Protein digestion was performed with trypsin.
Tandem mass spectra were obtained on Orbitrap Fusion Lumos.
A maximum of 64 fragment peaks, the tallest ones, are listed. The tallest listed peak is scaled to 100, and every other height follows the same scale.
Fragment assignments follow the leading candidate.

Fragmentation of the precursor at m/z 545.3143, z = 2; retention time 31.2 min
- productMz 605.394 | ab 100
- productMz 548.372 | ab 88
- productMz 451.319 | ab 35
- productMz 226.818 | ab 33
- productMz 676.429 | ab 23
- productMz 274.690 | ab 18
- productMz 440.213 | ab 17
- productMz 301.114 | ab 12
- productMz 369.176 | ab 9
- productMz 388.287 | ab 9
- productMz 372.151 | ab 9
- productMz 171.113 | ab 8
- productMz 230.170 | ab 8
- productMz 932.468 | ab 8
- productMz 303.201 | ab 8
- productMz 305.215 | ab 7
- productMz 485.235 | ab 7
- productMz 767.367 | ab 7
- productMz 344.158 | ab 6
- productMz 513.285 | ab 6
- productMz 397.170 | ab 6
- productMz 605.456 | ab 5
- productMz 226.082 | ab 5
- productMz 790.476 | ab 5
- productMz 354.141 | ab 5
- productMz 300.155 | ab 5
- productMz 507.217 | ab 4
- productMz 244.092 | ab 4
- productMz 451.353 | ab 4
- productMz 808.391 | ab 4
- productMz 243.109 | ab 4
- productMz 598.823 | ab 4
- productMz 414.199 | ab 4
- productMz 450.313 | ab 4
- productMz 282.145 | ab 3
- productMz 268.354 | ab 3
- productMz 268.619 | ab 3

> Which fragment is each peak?
451.319 = y1, 548.372 = y2, 605.394 = y3, 676.429 = y4, 790.476 = y5, 171.113 = b2, 300.155 = b3, 414.199 = b4, 485.235 = b5, 282.145 = b3-H2O, 397.170 = b4-NH3, 226.082 = internal EN-H2O, 243.109 = internal NAG, 244.092 = internal EN, 301.114 = internal GEN, 372.151 = internal GENA, 305.215 = tag ion

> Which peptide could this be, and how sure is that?
LGENAGPK[TMTpro] (99%)

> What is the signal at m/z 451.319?
At m/z 451.319 the ion is y1, which denotes the last residue (K), charge 1+.